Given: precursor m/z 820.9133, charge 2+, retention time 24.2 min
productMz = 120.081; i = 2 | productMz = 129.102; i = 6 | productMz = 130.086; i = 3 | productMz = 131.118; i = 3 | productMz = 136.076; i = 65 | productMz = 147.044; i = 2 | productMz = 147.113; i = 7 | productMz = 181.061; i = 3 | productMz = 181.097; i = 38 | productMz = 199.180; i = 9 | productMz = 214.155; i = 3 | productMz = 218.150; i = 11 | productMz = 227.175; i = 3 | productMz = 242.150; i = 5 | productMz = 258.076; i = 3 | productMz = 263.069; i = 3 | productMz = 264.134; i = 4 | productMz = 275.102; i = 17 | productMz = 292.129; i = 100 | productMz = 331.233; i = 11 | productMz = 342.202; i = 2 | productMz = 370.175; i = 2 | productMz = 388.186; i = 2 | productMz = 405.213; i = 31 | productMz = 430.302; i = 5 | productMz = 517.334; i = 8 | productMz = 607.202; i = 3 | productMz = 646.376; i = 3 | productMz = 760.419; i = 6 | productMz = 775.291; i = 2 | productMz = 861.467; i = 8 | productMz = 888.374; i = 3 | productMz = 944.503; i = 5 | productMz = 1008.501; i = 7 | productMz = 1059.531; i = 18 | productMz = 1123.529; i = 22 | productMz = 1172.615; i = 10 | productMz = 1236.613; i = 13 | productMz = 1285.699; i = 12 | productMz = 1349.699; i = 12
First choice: YQLIDM[+15.9949]TNESVLAK
Match confidence: 99%
Also possible: none found
PTMs: oxidation on M6; Chemical formula: C71H117N17O25S; Intensity explained: 87%; Cleavages seen: 12 of 13; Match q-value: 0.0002; From protein: Acetate kinase (ackA, O52594); Protein positions: 15-28; Species: Acetivibrio thermocellus; Measured neutral mass: 1639.812 Da; Residues whose order the peaks leave open: Y1-Q2
Assigned peaks: 147.11: y1, 218.15: y2, 331.23: y3, 430.30: y4, 517.33: y5, 646.38: y6, 760.42: y7, 861.47: y8, 1008.50: y9, 1123.53: y10, 1236.61: y11, 1349.70: y12, 292.13: b2, 405.21: b3, 129.10: y1-H2O, 130.09: y1-NH3, 944.50: y9-CH4SO, 1059.53: y10-CH4SO, 1172.62: y11-CH4SO, 1285.70: y12-CH4SO, 275.10: b2-NH3, 388.19: b3-NH3, 264.13: a2, 199.18: internal LI-CO, 214.16: internal QL-CO, 227.18: internal LI, 242.15: internal QL, 263.07: internal DM[+15.9949], 342.20: internal LID, 136.08: immonium Y

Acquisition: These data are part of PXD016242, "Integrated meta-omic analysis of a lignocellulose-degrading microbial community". Conditions of this sample: organism: SEM1b microbial consortium (Ruminiclostridium thermocellum, Coprothermobacter proteolyticus, Methanothermobacter thermautotrophicus and others); material: cells from culture; medium: spruce cellulose medium; time: 13 h. The digesting enzyme was trypsin. Recorded with HCD fragmentation (instrument: Q Exactive).